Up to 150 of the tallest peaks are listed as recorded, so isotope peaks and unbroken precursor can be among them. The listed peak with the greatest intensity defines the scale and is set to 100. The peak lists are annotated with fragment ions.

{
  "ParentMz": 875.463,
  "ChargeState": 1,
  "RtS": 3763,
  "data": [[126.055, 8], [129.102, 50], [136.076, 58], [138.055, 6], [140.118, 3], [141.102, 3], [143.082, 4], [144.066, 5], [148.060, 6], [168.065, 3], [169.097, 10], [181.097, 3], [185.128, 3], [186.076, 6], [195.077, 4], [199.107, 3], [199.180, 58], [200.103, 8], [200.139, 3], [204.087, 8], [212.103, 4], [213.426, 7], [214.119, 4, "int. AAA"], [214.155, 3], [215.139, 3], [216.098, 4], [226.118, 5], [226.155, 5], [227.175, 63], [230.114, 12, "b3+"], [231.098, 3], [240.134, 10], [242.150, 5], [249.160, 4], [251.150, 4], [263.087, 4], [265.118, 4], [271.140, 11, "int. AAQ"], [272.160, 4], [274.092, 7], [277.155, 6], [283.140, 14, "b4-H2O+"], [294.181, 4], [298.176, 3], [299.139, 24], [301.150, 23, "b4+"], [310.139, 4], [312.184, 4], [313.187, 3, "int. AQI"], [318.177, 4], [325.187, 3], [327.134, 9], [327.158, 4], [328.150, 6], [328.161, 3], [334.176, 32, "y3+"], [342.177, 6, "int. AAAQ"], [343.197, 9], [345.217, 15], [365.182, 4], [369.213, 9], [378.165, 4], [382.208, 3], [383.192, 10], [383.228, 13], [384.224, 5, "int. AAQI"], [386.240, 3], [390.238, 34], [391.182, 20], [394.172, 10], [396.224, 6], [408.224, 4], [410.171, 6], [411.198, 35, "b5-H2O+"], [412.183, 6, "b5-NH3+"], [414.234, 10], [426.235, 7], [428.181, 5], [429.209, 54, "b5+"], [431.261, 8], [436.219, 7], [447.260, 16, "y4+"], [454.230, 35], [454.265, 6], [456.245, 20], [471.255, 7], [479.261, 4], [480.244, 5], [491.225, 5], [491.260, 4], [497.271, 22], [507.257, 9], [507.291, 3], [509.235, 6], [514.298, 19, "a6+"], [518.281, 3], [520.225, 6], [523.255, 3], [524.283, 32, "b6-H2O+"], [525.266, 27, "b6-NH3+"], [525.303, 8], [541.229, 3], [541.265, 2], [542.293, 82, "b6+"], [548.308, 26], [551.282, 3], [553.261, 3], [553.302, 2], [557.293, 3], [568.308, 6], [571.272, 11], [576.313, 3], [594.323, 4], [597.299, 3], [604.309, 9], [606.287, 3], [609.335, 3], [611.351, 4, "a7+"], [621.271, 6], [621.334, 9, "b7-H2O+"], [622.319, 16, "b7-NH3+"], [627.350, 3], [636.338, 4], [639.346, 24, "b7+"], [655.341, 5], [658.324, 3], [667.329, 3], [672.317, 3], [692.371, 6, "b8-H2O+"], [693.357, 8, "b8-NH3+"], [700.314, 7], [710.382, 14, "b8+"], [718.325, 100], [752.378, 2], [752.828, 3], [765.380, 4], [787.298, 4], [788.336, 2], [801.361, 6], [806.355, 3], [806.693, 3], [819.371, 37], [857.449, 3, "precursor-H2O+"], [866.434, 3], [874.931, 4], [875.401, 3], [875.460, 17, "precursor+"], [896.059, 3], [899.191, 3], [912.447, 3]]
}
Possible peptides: {"SAAAQIPAF": "confident, 99%"}
Chemical formula: C40H62N10O12
Calculated mass: 874.4549 Da
Share of listed intensity explained: 31%
Bond coverage: 6 of 8
Protein: Protein PRRC2C (PRRC2C, Q9Y520)
Species: Homo sapiens
Observed mass: 874.456 Da

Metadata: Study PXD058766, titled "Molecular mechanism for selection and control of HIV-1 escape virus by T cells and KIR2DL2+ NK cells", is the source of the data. The study covers Homo sapiens and Human immunodeficiency virus 1. Experimental condition: strain: CD4.221-C*12:02; material: B lymphoblastoid cells; treatment: HIV-1 NL4-3 PolV472A infection; genotype: virus Pol V472A mutant; time: 3 days post infection; extract: HLA class I peptides (W6/32 immunoprecipitation); fraction: even fraction pool. Digestion: none; peptides measured without protease treatment. The spectra were recorded on Q Exactive HF.